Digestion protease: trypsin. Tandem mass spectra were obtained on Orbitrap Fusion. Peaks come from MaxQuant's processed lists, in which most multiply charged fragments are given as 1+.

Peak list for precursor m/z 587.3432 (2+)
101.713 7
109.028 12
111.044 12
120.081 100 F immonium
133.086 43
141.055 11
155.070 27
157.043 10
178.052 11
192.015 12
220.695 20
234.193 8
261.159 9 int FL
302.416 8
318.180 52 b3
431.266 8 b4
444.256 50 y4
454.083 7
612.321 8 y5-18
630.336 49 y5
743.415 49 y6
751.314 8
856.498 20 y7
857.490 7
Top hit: IGFLLWPATR (90%)
PTMs: none; Molecular formula: C58H88N14O12; Intensity explained: 63%; Backbone bonds with an ion: 4 of 9; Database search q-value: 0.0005; Residues whose order the peaks leave open: I1-F3, P7-R10